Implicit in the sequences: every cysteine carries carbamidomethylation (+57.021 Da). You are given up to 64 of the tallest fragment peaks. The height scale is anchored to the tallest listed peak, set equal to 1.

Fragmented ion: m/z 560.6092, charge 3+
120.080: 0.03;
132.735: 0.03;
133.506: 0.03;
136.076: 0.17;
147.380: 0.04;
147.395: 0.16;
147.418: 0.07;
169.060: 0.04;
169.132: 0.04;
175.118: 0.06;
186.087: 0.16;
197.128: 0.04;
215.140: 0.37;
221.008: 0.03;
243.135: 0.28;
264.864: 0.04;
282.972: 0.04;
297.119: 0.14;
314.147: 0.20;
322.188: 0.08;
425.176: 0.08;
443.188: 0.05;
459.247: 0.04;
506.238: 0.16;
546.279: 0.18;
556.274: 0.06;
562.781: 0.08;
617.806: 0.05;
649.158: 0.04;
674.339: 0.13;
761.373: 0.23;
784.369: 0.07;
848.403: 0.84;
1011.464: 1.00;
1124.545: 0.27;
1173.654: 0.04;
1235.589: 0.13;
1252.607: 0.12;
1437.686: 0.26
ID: IEGQQLYSSQSHFR
Estimated confidence: confident
Mods: none | Monoisotopic mass: 1678.8063 Da | Error: -0.3 ppm | Share of listed intensity explained: 84% | Backbone bonds with an ion: 11 of 13 | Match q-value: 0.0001 | Taxon: Trichoplusia ni | Neutral mass: 1678.806 Da
Ion assignments: 120.080 immonium F, 136.076 immonium Y, 175.118 y1, 186.087 internal GQ, 215.140 a2, 243.135 b2, 314.147 internal GQQ, 322.188 y2, 443.188 internal EGQQ, 459.247 y3, 506.238 y8 2+, 546.279 y4, 556.274 b5, 562.781 y9 2+, 617.806 y10-H2O 2+, 674.339 y5, 761.373 y6, 848.403 y7, 1011.464 y8, 1124.545 y9, 1235.589 y10-NH3, 1252.607 y10, 1437.686 y12

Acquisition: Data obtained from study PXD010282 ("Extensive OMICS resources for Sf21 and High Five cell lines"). Species listed for the study: Spodoptera frugiperda and Trichoplusia ni. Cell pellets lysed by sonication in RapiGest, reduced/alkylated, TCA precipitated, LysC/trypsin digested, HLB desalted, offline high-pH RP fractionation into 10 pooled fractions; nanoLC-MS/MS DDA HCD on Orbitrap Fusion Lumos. Sample conditions: strain: High Five; material: cells; extract: tryptic peptides, high pH reversed-phase prefractionated; method: MaxQuant Andromeda peak list, HCD FTMS. The proteins were cleaved with trypsin. Fragments with a clear isotope pattern were recalculated as singly charged ions.